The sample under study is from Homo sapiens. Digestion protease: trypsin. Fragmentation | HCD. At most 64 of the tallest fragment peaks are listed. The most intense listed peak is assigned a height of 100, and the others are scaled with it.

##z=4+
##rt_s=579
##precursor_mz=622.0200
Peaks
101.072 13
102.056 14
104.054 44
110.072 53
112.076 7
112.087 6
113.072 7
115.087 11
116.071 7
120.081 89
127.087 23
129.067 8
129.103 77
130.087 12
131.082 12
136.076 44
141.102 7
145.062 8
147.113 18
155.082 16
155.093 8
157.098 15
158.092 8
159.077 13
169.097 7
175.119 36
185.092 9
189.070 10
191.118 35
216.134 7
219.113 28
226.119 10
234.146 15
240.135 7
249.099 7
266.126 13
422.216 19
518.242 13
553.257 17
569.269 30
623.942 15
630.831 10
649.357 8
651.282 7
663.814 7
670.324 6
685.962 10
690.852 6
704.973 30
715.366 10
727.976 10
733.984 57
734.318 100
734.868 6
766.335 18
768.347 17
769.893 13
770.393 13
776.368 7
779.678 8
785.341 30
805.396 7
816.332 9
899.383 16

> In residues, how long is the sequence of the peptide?
It has 23 residues.

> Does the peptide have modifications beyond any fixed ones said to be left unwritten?
None to report.

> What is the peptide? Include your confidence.
MGPSGGEGMEPERRDSQDGSSYR - 99%

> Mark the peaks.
{"y(1)": 175.119, "y(5)": 569.269, "y(8)": 899.383, "y(11) 2+": 663.814, "y(13) 3+": 518.242, "y(16) 3+": 623.942, "y(18) 3+": 685.962, "y(19) 3+": 704.973, "y(20) 3+": 733.984, "y(21) 3+": 766.335, "y(22) 3+": 785.341, "b(2)": 189.070, "y(1)-NH3": 158.092, "y(13)-NH3 2+": 768.347, "imm Q": 101.072, "imm E": 102.056, "imm M": 104.054, "imm R-NH3": 112.087, "imm Y": 136.076, "y(20) 3+ 13C": 734.318}